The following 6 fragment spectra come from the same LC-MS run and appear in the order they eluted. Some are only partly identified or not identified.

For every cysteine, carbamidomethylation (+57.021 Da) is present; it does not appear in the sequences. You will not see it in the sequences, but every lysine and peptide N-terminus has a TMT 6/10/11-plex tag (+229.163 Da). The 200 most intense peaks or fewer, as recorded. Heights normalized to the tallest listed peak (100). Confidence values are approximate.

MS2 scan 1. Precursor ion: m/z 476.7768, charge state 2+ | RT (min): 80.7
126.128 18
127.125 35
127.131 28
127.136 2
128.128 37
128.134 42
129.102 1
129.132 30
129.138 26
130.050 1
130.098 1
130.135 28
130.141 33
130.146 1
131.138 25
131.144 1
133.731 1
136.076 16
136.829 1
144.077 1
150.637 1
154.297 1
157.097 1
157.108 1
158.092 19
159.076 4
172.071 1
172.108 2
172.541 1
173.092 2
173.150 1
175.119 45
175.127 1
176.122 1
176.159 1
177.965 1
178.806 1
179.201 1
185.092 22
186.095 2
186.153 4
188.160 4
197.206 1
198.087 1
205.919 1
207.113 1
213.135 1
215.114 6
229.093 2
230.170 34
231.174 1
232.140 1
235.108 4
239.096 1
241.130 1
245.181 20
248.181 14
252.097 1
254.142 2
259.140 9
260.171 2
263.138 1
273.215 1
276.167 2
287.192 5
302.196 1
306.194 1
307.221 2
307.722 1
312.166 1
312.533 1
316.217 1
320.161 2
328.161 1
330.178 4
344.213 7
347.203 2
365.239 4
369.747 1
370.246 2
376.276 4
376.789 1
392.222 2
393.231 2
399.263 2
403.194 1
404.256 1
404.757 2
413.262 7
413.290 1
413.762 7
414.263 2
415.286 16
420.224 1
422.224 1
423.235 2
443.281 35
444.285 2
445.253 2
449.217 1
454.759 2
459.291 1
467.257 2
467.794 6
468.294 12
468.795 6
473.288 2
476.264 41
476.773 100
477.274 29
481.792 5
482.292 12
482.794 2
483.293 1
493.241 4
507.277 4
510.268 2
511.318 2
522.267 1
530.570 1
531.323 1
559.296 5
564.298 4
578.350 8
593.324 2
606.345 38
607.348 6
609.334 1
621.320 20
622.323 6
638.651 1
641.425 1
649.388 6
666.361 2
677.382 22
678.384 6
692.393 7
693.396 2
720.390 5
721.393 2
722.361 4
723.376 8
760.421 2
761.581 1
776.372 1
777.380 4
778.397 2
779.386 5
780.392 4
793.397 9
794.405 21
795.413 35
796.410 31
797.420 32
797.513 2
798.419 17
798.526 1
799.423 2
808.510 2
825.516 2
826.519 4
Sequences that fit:
  GGVYATR: 99%
Assignments:
reporter ion 126.128
reporter ion 127.125
reporter ion 127.131
reporter ion 127.136
reporter ion 128.128
reporter ion 128.134
reporter ion 129.132
reporter ion 129.138
reporter ion 130.135
reporter ion 130.141
reporter ion 130.146
reporter ion 131.138
reporter ion 131.144
Y immonium 136.076
y1-H2O+ 157.108
y1-NH3+ 158.092
y1+ 175.119
y1+ M+1 176.122
cleaved tag 230.170
cleaved tag M+1 231.174
y2-NH3+ 259.140
y2+ 276.167
b1+ 287.192
a2+ 316.217
internal GVY 320.161
y3-NH3+ 330.178
b2+ 344.213
y3+ 347.203
a3+ 415.286
b3+ 443.281
b3+ M+1 444.285
precursor++ 476.773
precursor++ M+1 477.274
y4-NH3+ 493.241
y4+ 510.268
a4+ 578.350
b4+ 606.345
b4+ M+1 607.348
y5+ 609.334
a5+ 649.388
y6+ 666.361
b5+ 677.382
b5+ M+1 678.384
b6-H2O+ 760.421

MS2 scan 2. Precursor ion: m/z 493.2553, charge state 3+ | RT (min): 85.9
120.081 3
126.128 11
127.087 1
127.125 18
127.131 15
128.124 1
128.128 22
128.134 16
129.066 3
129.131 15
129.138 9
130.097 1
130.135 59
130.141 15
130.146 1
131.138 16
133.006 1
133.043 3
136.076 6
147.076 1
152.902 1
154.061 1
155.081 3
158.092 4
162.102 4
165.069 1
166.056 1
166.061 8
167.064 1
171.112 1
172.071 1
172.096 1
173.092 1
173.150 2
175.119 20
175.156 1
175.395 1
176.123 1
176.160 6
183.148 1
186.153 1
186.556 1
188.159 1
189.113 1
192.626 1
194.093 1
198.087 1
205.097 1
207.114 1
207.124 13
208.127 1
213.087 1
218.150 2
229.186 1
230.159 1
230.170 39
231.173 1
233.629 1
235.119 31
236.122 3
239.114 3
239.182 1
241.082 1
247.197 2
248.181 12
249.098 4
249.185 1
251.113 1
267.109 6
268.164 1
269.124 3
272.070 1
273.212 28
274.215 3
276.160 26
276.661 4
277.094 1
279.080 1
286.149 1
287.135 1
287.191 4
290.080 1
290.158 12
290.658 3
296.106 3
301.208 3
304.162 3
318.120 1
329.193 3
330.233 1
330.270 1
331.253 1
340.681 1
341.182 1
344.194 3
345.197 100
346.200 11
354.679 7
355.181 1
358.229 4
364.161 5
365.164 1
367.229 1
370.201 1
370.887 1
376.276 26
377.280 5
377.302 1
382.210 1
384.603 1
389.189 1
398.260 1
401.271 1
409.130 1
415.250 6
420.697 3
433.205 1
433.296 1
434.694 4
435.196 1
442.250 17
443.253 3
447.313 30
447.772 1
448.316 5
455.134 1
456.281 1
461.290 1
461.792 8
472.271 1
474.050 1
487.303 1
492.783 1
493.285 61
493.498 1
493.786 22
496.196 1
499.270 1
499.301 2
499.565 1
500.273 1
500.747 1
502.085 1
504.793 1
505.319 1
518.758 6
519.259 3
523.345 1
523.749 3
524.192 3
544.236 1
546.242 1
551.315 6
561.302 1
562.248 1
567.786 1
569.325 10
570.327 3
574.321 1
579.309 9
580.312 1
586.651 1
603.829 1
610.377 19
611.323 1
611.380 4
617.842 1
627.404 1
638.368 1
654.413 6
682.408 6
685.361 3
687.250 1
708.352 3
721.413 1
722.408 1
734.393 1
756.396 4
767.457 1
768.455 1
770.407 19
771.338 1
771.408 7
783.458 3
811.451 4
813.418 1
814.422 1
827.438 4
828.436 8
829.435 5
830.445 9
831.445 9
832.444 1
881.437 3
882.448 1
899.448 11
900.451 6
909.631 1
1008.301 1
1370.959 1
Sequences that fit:
  DPHECYAK: 99%
Assignments:
reporter ion 126.128
reporter ion 127.125
reporter ion 127.131
reporter ion 128.124
reporter ion 128.128
reporter ion 128.134
reporter ion 129.131
reporter ion 129.138
reporter ion 130.135
reporter ion 130.141
reporter ion 130.146
reporter ion 131.138
C(cam) immonium 133.043
Y immonium 136.076
internal PH-CO 207.124
internal PH-CO M+1 208.127
cleaved tag 230.170
cleaved tag M+1 231.173
internal PH 235.119
internal PH M+1 236.122
internal HE-CO 239.114
internal HE-H2O 249.098
internal HE 267.109
internal EC-H2O 272.070
internal EC 290.080
b3++ 290.158
b3++ M+1 290.658
b1+ 345.197
b1+ M+1 346.200
b4++ 354.679
b4++ M+1 355.181
internal PHE 364.161
internal PHE M+1 365.164
y1+ 376.276
y1+ M+1 377.280
b5++ 434.694
b5++ M+1 435.196
b2+ 442.250
b2+ M+1 443.253
y2+ 447.313
y2+ M+1 448.316
y6++ 518.758
y6++ M+1 519.259
internal PHEC 524.192
a3+ 551.315
b3-H2O+ 561.302
b3+ 579.309
b3+ M+1 580.312
y3+ 610.377
y3+ M+1 611.380
b4+ 708.352
y4+ 770.407
y4+ M+1 771.408
y5-H2O+ 881.437
y5+ 899.448
y5+ M+1 900.451

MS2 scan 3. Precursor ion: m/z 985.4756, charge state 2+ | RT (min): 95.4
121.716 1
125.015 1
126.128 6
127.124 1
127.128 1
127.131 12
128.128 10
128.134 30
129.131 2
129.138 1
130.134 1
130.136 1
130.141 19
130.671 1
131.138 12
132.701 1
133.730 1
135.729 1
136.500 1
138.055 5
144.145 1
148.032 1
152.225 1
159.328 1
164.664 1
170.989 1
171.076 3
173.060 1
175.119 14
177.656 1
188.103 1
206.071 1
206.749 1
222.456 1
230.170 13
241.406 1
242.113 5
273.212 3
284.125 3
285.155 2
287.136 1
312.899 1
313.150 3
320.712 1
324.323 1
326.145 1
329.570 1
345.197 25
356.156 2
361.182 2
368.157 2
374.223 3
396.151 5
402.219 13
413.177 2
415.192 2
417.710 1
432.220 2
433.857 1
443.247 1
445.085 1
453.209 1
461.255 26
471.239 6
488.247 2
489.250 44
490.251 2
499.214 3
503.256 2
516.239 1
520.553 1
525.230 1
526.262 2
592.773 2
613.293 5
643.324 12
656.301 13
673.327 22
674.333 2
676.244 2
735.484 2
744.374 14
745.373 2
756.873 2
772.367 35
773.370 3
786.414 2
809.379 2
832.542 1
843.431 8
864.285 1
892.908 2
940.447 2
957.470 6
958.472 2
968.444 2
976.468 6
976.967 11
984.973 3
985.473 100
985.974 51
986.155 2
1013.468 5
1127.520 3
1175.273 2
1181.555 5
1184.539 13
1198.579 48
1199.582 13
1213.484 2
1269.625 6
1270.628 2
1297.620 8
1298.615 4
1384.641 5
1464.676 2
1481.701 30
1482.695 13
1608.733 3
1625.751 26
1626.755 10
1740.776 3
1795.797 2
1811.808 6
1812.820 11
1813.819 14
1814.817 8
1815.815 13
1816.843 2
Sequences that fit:
  DGSPGEP(+15.99)GANGLP(+15.99)GAAGER: 70%
Assignments:
reporter ion 126.128
reporter ion 127.124
reporter ion 127.128
reporter ion 127.131
reporter ion 128.128
reporter ion 128.134
reporter ion 129.131
reporter ion 129.138
reporter ion 130.134
reporter ion 130.136
reporter ion 130.141
reporter ion 131.138
internal P(+15.99)G 171.076
y1+ 175.119
cleaved tag 230.170
internal GSP 242.113
internal PGE 284.125
internal NGL 285.155
y2-NH3+ 287.136
internal P(+15.99)GAA 313.150
b1+ 345.197
internal P(+15.99)GAN 356.156
y3+ 361.182
a2+ 374.223
b2+ 402.219
internal P(+15.99)GANG 413.177
y4-NH3+ 415.192
y4+ 432.220
a3+ 461.255
b3-H2O+ 471.239
b3+ 489.250
b3+ M+1 490.251
internal P(+15.99)GAAGE 499.214
y5+ 503.256
internal PGEP(+15.99)GA 525.230
internal P(+15.99)GANGL 526.262
b5+ 643.324
y7-NH3+ 656.301
y7+ 673.327
y7+ M+1 674.333
a6+ 744.374
a6+ M+1 745.373
b6+ 772.367
b6+ M+1 773.370
y8+ 786.414
y9+ 843.431
y10-NH3+ 940.447
y10+ 957.470
y10+ M+1 958.472
precursor-H2O++ 976.468
precursor-NH3++ 976.967
precursor++ 985.473
precursor++ M+1 985.974
b9+ 1013.468
b10+ 1127.520
y13-NH3+ 1181.555
b11+ 1184.539
y13+ 1198.579
y13+ M+1 1199.582
a12+ 1269.625
a12+ M+1 1270.628
b12+ 1297.620
b12+ M+1 1298.615
y15+ 1384.641
y16-NH3+ 1464.676
y16+ 1481.701
y16+ M+1 1482.695
y18-NH3+ 1608.733
y18+ 1625.751
y18+ M+1 1626.755

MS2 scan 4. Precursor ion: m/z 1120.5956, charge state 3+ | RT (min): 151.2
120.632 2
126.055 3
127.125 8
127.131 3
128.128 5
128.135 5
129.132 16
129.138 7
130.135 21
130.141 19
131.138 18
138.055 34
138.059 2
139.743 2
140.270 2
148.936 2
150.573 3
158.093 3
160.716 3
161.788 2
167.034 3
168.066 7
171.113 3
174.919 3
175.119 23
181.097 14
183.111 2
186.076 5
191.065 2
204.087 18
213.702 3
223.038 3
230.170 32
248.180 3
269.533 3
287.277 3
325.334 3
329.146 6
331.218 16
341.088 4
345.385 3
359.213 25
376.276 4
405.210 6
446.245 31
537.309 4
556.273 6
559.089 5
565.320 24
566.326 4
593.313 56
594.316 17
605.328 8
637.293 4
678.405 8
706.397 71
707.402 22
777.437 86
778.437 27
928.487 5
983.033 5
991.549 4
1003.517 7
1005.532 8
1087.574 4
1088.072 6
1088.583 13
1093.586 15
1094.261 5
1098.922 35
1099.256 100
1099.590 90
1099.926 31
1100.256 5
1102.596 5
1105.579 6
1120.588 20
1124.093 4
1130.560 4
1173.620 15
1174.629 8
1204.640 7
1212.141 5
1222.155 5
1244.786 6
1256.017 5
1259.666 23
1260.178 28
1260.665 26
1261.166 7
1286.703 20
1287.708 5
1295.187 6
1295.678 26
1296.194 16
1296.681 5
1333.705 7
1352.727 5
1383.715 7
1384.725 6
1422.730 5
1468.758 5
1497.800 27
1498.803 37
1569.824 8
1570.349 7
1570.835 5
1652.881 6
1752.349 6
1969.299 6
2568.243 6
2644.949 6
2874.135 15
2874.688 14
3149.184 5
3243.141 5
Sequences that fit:
  ESFLAPSSGVQPTLAM(+15.99)PNIAVGQNVTVTER picked at isotope +1: 85%
  ESFLAPSSGVQP(+15.99)TLAMPNIAVGQNVTVTER picked at isotope +1: 10%
Assignments, taking the likeliest candidate:
reporter ion 127.125
reporter ion 127.131
reporter ion 128.128
reporter ion 128.135
reporter ion 129.132
reporter ion 129.138
reporter ion 130.135
reporter ion 130.141
reporter ion 131.138
y1-NH3+ 158.093
internal AV 171.113
y1+ 175.119
cleaved tag 230.170
internal PSSG 329.146
a1+ 331.218
b1+ 359.213
y3+ 405.210
b2+ 446.245
internal PSSGVQ 556.273
a3+ 565.320
a3+ M+1 566.326
b3+ 593.313
b3+ M+1 594.316
y5+ 605.328
a4+ 678.405
b4+ 706.397
b4+ M+1 707.402
b5+ 777.437
b5+ M+1 778.437
y8-H2O+ 928.487
y9+ 1003.517
precursor-CH4SO+++ 1098.922
precursor-CH4SO+++ M+1 1099.256
precursor-CH4SO+++ M+2 1099.590
precursor-CH4SO+++ M+3 1099.926
b9+ 1105.579
y11+ 1173.620
y11+ M+1 1174.629
b10+ 1204.640
y12+ 1286.703
y12+ M+1 1287.708
y27++ 1383.715
y14+ 1497.800
y14+ M+1 1498.803

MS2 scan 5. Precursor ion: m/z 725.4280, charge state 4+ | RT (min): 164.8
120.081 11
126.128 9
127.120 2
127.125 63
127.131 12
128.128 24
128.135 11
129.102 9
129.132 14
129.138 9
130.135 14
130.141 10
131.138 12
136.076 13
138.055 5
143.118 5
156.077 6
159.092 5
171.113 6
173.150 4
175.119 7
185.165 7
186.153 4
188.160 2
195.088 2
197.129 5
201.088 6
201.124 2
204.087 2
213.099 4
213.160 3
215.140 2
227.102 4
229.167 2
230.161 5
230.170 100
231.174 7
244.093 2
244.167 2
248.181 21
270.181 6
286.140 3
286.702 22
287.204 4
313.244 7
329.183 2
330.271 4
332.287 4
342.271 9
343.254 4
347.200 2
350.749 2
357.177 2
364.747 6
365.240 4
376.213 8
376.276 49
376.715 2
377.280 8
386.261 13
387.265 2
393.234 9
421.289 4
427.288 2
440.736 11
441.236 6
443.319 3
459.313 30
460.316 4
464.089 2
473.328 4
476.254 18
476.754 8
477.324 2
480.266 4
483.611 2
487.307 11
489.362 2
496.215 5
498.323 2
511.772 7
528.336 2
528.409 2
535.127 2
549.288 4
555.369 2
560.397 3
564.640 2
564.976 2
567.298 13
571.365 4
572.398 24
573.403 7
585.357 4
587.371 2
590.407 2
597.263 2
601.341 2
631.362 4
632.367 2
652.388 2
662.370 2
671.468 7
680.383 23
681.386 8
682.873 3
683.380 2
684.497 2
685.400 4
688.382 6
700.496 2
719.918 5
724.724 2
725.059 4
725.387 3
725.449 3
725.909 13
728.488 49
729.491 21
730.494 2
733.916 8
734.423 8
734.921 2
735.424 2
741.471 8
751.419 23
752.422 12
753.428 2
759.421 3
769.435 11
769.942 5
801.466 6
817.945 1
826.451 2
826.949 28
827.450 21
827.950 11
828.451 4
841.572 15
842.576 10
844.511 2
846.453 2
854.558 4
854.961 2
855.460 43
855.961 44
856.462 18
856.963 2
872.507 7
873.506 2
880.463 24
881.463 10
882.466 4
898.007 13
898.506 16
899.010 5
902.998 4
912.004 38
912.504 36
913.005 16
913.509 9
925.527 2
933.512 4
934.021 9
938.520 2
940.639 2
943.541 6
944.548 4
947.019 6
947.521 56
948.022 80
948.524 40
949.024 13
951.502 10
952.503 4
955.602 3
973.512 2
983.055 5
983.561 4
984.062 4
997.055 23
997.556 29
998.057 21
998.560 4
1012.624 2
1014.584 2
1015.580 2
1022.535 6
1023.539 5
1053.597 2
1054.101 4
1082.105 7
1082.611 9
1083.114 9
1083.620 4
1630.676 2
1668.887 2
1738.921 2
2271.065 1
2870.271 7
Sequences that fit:
  YSSLAEAASKADGLAVIGVLM(+15.99)K picked at isotope +1: 90%
Assignments:
reporter ion 126.128
reporter ion 127.120
reporter ion 127.125
reporter ion 127.131
reporter ion 128.128
reporter ion 128.135
reporter ion 129.132
reporter ion 129.138
reporter ion 130.135
reporter ion 130.141
reporter ion 131.138
Y immonium 136.076
cleaved tag 230.170
cleaved tag M+1 231.174
internal ADG 244.093
internal VIG 270.181
internal DGL 286.140
internal ADGL 357.177
a1+ 365.240
y1+ 376.276
y1+ M+1 377.280
b1+ 393.234
y2-CH4SO+ 459.313
y2-CH4SO+ M+1 460.316
b2+ 480.266
b3-H2O+ 549.288
b3+ 567.298
y3-CH4SO+ 572.398
y3-CH4SO+ M+1 573.403
internal AASK 587.371
internal SKAD 631.362
internal SKAD M+1 632.367
a4+ 652.388
b4-H2O+ 662.370
y4-CH4SO+ 671.468
b4+ 680.383
b4+ M+1 681.386
y5-CH4SO+ 728.488
y5-CH4SO+ M+1 729.491
y5-CH4SO+ M+2 730.494
b10++ 733.916
b10++ M+1 734.423
b10++ M+2 734.921
b10++ M+3 735.424
b5+ 751.419
b5+ M+1 752.422
b5+ M+2 753.428
b11++ 769.435
b11++ M+1 769.942
b12-H2O++ 817.945
b12++ 826.949
b12++ M+1 827.450
b12++ M+2 827.950
b12++ M+3 828.451
y6-CH4SO+ 841.572
y6-CH4SO+ M+1 842.576
b13-H2O++ 846.453
b13++ 855.460
b13++ M+1 855.961
b13++ M+2 856.462
b13++ M+3 856.963
b6+ 880.463
b6+ M+1 881.463
b6+ M+2 882.466
b14-H2O++ 902.998
b14++ 912.004
b14++ M+1 912.504
b14++ M+2 913.005
b14++ M+3 913.509
b15-H2O++ 938.520
y7-CH4SO+ 940.639
b15++ 947.521
b15++ M+1 948.022
b15++ M+2 948.524
b15++ M+3 949.024
b7+ 951.502
b7+ M+1 952.503
b16++ 997.055
b16++ M+1 997.556
b16++ M+2 998.057
b16++ M+3 998.560
b8+ 1022.535
b8+ M+1 1023.539
b17++ 1053.597
b17++ M+1 1054.101
b18++ 1082.105
b18++ M+1 1082.611
b18++ M+2 1083.114
b18++ M+3 1083.620

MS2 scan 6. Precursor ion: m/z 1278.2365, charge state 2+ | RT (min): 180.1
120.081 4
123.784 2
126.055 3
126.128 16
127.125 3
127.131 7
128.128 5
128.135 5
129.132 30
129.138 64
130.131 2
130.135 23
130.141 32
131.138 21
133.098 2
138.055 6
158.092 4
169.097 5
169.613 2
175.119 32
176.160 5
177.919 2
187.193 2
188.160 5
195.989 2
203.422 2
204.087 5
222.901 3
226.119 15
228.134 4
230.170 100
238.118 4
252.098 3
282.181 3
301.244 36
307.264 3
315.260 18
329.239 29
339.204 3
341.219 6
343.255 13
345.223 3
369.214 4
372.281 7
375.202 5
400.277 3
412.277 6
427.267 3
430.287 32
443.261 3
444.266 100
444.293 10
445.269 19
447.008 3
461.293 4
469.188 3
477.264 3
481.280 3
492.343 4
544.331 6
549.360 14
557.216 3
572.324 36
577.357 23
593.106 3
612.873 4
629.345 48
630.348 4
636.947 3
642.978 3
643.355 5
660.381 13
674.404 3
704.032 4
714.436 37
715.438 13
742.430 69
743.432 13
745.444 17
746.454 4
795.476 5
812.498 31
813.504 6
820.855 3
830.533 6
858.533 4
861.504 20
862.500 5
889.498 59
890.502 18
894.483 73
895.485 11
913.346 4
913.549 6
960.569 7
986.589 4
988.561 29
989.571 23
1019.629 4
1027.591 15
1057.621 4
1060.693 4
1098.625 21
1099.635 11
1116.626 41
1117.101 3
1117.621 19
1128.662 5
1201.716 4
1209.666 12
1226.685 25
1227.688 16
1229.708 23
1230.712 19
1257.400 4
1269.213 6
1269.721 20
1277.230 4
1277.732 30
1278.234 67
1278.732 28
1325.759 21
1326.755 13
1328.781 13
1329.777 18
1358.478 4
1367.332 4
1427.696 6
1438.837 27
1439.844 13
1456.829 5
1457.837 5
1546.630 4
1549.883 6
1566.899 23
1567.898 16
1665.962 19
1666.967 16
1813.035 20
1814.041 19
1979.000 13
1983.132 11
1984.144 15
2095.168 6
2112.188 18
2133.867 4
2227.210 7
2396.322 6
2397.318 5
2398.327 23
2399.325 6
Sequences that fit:
  VDQGLFVQLVQANTPASLVGLR picked at isotope +1: 99%
Assignments:
F immonium 120.081
reporter ion 126.128
reporter ion 127.125
reporter ion 127.131
reporter ion 128.128
reporter ion 128.135
reporter ion 129.132
reporter ion 129.138
reporter ion 130.131
reporter ion 130.135
reporter ion 130.141
reporter ion 131.138
y1-NH3+ 158.092
internal PA 169.097
y1+ 175.119
internal VQ 228.134
cleaved tag 230.170
a1+ 301.244
b1+ 329.239
internal VQL 341.219
y3+ 345.223
internal PASL 369.214
internal FVQ 375.202
y4-NH3+ 427.267
b2+ 444.266
y4+ 444.293
b2+ M+1 445.269
a3+ 544.331
b3+ 572.324
b4+ 629.345
b4+ M+1 630.348
a5+ 714.436
a5+ M+1 715.438
b5+ 742.430
b5+ M+1 743.432
y8-NH3+ 795.476
y8+ 812.498
y8+ M+1 813.504
a6+ 861.504
a6+ M+1 862.500
b6+ 889.498
b6+ M+1 890.502
y9+ 913.549
a7+ 960.569
b7+ 988.561
b7+ M+1 989.571
y10+ 1027.591
y11+ 1098.625
y11+ M+1 1099.635
b8+ 1116.626
b8+ M+1 1117.621
a9+ 1201.716
y12-NH3+ 1209.666
y12+ 1226.685
y12+ M+1 1227.688
b9+ 1229.708
b9+ M+1 1230.712
precursor-NH3++ 1269.213
precursor-NH3++ M+1 1269.721
precursor++ 1277.732
precursor++ M+1 1278.234
precursor++ M+2 1278.732
y13+ 1325.759
y13+ M+1 1326.755
b10+ 1328.781
b10+ M+1 1329.777
y14+ 1438.837
y14+ M+1 1439.844
b11+ 1456.829
b11+ M+1 1457.837
y15-NH3+ 1549.883
y15+ 1566.899
y15+ M+1 1567.898
y16+ 1665.962
y16+ M+1 1666.967
y17+ 1813.035
y17+ M+1 1814.041
y19+ 1983.132
y19+ M+1 1984.144

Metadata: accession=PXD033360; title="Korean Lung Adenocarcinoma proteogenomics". Source species: Homo sapiens. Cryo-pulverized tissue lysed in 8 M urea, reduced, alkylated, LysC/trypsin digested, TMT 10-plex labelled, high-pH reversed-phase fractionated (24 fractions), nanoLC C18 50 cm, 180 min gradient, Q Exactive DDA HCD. Recorded for this sample: material: lung tissue; clinical group: never-smoker lung adenocarcinoma without EGFR or ALK alteration; extract: tryptic peptides, high-pH reversed-phase fraction, global proteome; fraction: 24. Protease for the digest: trypsin. Instrument: Q Exactive, HCD.